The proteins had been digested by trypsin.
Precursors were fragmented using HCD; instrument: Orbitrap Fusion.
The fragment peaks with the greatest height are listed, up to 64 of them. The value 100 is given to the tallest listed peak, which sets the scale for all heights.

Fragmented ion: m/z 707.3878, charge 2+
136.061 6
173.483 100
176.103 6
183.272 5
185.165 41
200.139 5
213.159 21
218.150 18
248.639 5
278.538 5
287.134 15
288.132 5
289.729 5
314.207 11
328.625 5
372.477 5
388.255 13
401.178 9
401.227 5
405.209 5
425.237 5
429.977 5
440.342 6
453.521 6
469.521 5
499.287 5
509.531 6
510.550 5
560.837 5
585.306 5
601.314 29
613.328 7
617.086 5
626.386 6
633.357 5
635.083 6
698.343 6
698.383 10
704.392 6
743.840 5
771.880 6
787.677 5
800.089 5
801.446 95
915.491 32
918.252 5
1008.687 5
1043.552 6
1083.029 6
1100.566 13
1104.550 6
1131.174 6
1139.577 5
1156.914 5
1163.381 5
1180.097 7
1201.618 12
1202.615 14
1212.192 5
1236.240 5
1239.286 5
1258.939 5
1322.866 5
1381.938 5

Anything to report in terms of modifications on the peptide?
No, nothing to report.

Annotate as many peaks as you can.
218.150 = y2 +AK; 388.255 = y4 +AV; 633.357 = y7 +SSA; 704.392 = y8 +A; 801.446 = y9 +P; 401.227 = y9++; 915.491 = y10 +N; 1043.552 = y11 +Q; 1100.566 = y12 +G; 1201.618 = y13 +T; 601.314 = y13++; 213.159 = b2 +LV; 314.207 = b3 +T; 499.287 = b5 +GQ; 613.328 = b6 +N; 200.139 = y2-H2O; 185.165 = a2; 698.383 = precursor-H2O++; 287.134 = int TGQ; 401.178 = int TGQN; 1202.615 = y13 iso1

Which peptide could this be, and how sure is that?
1. LVTGQNPASSAAVAK	very high, 99%

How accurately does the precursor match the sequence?
The calculated m/z is 707.3884, so the error is -0.9 ppm.